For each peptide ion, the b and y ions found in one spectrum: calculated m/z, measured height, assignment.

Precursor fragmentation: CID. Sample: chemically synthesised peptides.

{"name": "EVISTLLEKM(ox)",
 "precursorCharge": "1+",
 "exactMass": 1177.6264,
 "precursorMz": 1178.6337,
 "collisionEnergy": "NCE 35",
 "Mz": [1049.5911,1013.5878,950.5227,885.4928,837.4387,756.4502,750.4066,649.3589,643.3661,536.2748,530.2820,429.2344,423.1908,342.2024],
 "I": [862,5366,2979,10000,5107,6416,2937,2430,7397,4377,1339,369,2058,729],
 "label": ["y(9)","b(9)","y(8)","b(8)","y(7)","b(7)","y(6)","y(5)","b(6)","y(4)","b(5)","b(4)","y(3)","b(3)"]}

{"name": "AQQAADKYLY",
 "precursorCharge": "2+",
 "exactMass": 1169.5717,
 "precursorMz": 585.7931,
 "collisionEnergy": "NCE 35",
 "Mz": [989.5051,971.4833,876.4210,843.4247,772.3876,713.3577,701.3505,550.2745,495.2562,486.2453,470.2358,458.2286,438.7141,422.2160,399.1987,357.1825,351.1789,328.1616,295.1652,200.1030,182.0812],
 "I": [10000,1763,6084,1735,1478,684,984,313,7251,3674,657,382,1249,137,887,122,15,767,2920,846,2930],
 "label": ["b(9)","y(8)","b(8)","y(7)","y(6)","b(7)","y(5)","y(9)^2","b(9)^2","y(8)^2","b(5)","y(3)","b(8)^2","y(7)^2","b(4)","b(7)^2","y(5)^2","b(3)","y(2)","b(2)","y(1)"]}

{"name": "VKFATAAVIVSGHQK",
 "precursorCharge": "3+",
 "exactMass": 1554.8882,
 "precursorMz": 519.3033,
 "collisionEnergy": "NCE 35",
 "Mz": [1110.6266,1087.6510,1000.6190,938.5418,901.5505,867.5047,788.4665,768.4363,728.9172,705.3986,689.3981,664.8697,655.3522,641.3693,618.3610,591.3355,572.8398,556.2838,555.8170,547.3239,544.3292,505.2931,469.2518,451.2789,446.2762,434.2560,412.2303,394.7369,384.7218,375.2391,345.2027,328.1797,278.6455,275.1714,274.1656,235.1295,228.1707,188.1232,147.1128],
 "I": [28,14,78,103,352,183,724,401,281,264,359,10000,1637,725,85,536,137,1148,196,71,109,302,737,199,289,200,316,158,157,405,113,211,155,354,45,191,844,53,23],
 "label": ["y(11)","b(11)","b(10)","y(9)","b(9)","y(8)","b(8)","y(7)","y(14)^2","b(14)^2","b(7)","y(13)^2","y(6)","b(13)^2","b(6)","y(12)^2","b(12)^2","y(5)","y(11)^2","b(5)","b(11)^2","y(10)^2","y(4)","b(9)^2","b(4)","y(8)^2","y(3)","b(8)^2","y(7)^2","b(3)","b(7)^2","y(6)^2","y(5)^2","y(2)","b(5)^2","y(4)^2","b(2)","b(3)^2","y(1)"]}

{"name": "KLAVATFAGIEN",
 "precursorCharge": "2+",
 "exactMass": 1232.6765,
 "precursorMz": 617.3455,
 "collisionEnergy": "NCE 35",
 "Mz": [1105.5887,1101.6302,992.5048,972.5877,921.4677,859.5036,822.3992,802.4822,751.3621,731.4450,650.3144,584.3766,551.3188,503.2460,486.7975,483.3289,432.2089,430.2554,412.2918,375.1874,366.2262,313.2234,262.1034,242.1863],
 "I": [66,5571,424,10000,971,1714,3147,3555,2175,2664,2581,2817,4111,2046,854,2556,1119,172,3391,275,14,474,2098,226],
 "label": ["y(11)","b(11)","y(10)","b(10)","y(9)","b(9)","y(8)","b(8)","y(7)","b(7)","y(6)","b(6)","b(11)^2","y(5)","b(10)^2","b(5)","y(4)","b(9)^2","b(4)","y(3)","b(7)^2","b(3)","y(2)","b(2)"]}

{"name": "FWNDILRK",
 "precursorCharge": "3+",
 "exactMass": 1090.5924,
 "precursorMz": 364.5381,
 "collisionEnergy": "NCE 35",
 "Mz": [789.3930,758.4519,676.3090,644.4090,563.2249,529.3820,473.2507,472.7693,448.1979,416.2980,379.7296,334.1550,322.7081,303.2139,265.1947,208.6526,152.1106,147.1128],
 "I": [2,72,70,226,1917,435,4788,10000,106,2117,7095,1516,334,428,5605,154,7,252],
 "label": ["b(6)","y(6)","b(5)","y(5)","b(4)","y(4)","b(7)^2","y(7)^2","b(3)","y(3)","y(6)^2","b(2)","y(5)^2","y(2)","y(4)^2","y(3)^2","y(2)^2","y(1)"]}

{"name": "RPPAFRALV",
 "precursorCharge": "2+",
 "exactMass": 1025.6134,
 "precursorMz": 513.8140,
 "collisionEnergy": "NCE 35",
 "Mz": [909.5417,870.5196,796.4576,773.4669,725.4205,676.4141,605.3770,569.3195,458.3085,455.2745,435.7634,422.2510,398.7325,387.2371,363.2139,351.2139,303.1921,302.2074,285.1634,254.1611,231.1703],
 "I": [13,10000,18,2062,106,434,257,545,83,6118,4065,301,1694,957,2727,65,34,716,87,449,244],
 "label": ["b(8)","y(8)","b(7)","y(7)","b(6)","y(6)","y(5)","b(5)","y(4)","b(8)^2","y(8)^2","b(4)","b(7)^2","y(7)^2","b(6)^2","b(3)","y(5)^2","y(3)","b(5)^2","b(2)","y(2)"]}